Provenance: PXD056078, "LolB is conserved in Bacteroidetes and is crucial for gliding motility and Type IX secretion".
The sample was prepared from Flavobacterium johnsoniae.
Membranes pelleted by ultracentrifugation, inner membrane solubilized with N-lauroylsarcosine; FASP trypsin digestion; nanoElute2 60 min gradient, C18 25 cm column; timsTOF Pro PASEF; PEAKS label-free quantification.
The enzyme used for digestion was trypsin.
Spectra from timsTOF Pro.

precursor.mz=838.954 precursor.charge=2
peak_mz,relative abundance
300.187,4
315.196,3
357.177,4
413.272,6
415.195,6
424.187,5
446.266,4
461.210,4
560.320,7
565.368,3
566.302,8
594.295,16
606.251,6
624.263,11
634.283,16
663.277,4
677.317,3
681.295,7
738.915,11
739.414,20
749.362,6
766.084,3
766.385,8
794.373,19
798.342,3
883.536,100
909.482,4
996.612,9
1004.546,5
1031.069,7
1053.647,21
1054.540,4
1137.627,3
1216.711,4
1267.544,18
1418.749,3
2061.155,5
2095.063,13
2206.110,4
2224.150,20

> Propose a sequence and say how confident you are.
EAPYYGIPIINIGTR
Confidence: 0.99

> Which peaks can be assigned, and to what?
446.27 [y4], 560.32 [y5], 883.54 [y8], 996.61 [y9], 1053.65 [y10], 1216.71 [y11], 738.92 [y13++], 461.21 [b4], 624.26 [b5], 681.30 [b6], 794.37 [b7], 606.25 [b5-H2O], 663.28 [b6-H2O], 424.19 [internal-PYY], 594.30 [internal-PYYGI]

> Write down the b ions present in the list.
b4, b5, b6 and b7.

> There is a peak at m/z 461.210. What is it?
mz=461.210; ion=b4; description=the first 4 residues (EAPY), charge 1+

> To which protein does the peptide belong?
UDP-N-acetylglucosamine 2-epimerase (Hydrolysing) (SAMN05444388_103295, A0A1M5L391), residues 290 to 304.

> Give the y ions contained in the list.
y4, y5, y8, y9, y10, y11 and y13.